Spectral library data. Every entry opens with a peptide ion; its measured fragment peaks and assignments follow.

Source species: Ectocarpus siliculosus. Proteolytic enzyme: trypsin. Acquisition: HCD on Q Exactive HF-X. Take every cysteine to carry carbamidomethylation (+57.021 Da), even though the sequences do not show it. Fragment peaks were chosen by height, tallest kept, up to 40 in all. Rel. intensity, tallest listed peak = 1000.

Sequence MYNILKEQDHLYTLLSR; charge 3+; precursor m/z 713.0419
147.113 | 154
169.134 | 183
175.119 | 464 y1
197.128 | 161
200.140 | 173
202.107 | 316
204.069 | 1000
233.128 | 142
267.115 | 566 a2
295.110 | 185 b2
369.187 | 190
409.153 | 288 b3
460.220 | 336
485.288 | 138
516.253 | 175
585.278 | 221
589.363 | 169 y5
636.808 | 179 b10++
676.280 | 175
679.348 | 184 y11-NH3++
751.903 | 343 y12++
752.420 | 574 y6
753.433 | 205
789.371 | 160
808.444 | 471 y13++
822.380 | 148
823.378 | 207
828.447 | 240
861.388 | 139
862.412 | 158
864.978 | 177 y14++
865.516 | 289 y7
890.413 | 189
918.409 | 339
919.428 | 462
920.445 | 435
922.009 | 262 y15++
932.426 | 190
941.533 | 161
1002.568 | 186 y8
Probability correct: 0.99

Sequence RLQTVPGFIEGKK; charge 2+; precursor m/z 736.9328
110.072 | 62
120.082 | 65 immonium F
129.103 | 374 y1-H2O
130.087 | 43 y1-NH3
136.076 | 58
147.113 | 128 y1
159.077 | 33
175.119 | 45
186.124 | 147
216.074 | 66
242.152 | 35
252.036 | 30
275.209 | 56 y2
297.158 | 26 int EGK-H2O
302.276 | 26
315.167 | 27 int EGK
332.229 | 112 y3
461.271 | 75 y4
566.821 | 33
570.374 | 45 a5
598.368 | 170 b5
623.364 | 160
672.888 | 50
704.364 | 65
708.452 | 1000
727.944 | 70
728.431 | 142 precursor-NH3++
729.398 | 61
752.437 | 25 b7
866.523 | 60
875.502 | 80 y8
899.514 | 100 b8
984.603 | 60 a9
1012.598 | 97 b9
1083.529 | 38
1114.629 | 31
1141.642 | 137 b10
1198.656 | 97 b11
1244.639 | 33
1326.743 | 46 b12
Probability correct: 0.99

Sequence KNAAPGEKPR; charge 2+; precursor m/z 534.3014
84.082 | 747 immonium K-NH3
101.108 | 135 a1
129.103 | 1000
147.113 | 123
155.118 | 99
175.120 | 172 y1
186.088 | 116 int NA
204.099 | 111
226.119 | 117 b2-NH3
239.151 | 139
240.134 | 149 int AAP
241.131 | 84
243.146 | 97 b2
257.125 | 93 int NAA
272.172 | 71 y2
291.167 | 88
296.173 | 64 b3-H2O
297.156 | 115 b3-NH3
302.967 | 109
314.182 | 94 b3
330.962 | 80
340.199 | 92
342.196 | 92 y6++
368.194 | 177 b4-NH3
385.220 | 200 b4
400.268 | 92 y3
418.184 | 102
419.190 | 441
422.209 | 150
516.216 | 82
517.189 | 127
524.742 | 310
525.234 | 398
525.795 | 164 precursor-NH3++
526.306 | 109
683.385 | 966 y6
754.423 | 191 y7
810.330 | 184
825.461 | 331 y8
939.503 | 310 y9
Probability correct: 0.99